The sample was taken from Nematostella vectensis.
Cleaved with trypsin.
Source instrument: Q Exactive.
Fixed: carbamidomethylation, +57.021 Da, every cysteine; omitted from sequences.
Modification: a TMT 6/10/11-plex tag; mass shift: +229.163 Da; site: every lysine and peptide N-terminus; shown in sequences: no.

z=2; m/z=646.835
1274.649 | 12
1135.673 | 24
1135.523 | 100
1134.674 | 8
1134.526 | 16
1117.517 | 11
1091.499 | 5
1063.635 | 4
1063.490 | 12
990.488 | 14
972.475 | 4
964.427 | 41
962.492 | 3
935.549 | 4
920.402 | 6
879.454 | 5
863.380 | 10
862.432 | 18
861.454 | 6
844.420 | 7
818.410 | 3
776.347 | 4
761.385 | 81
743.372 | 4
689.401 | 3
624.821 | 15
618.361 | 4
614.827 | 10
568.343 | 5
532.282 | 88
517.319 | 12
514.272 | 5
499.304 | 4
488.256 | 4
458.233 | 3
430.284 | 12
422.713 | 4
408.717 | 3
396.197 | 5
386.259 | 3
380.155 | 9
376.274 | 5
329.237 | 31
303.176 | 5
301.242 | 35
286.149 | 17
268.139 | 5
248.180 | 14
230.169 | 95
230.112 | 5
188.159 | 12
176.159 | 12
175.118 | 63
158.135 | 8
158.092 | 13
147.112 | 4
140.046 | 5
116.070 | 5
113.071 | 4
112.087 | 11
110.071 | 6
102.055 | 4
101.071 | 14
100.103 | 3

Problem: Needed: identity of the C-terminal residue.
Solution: Residue: arginine (R).

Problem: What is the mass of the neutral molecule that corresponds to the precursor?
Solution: M = (m/z − 1.00728) × 2 = 1291.655 Da.

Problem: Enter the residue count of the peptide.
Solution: It has 9 residues.

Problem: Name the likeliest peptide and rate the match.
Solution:
  VTSEDTQQR - 0.99

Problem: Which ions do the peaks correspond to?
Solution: 101.07 Imm-Q, 102.06 Imm-E, 112.09 Imm-R-NH3, 158.09 y1-NH3, 175.12 y1, 230.11 internal TQ, 230.17 intact tag, 286.15 y2-NH3, 301.24 a1, 303.18 y2, 329.24 b1, 430.28 b2, 499.30 b3-H2O, 514.27 y4-H2O, 517.32 b3, 532.28 y4, 743.37 b5-H2O, 761.39 b5, 776.35 y6, 844.42 b6-H2O, 862.43 b6, 863.38 y7, 962.49 a7, 964.43 y8, 972.48 b7-H2O, 990.49 b7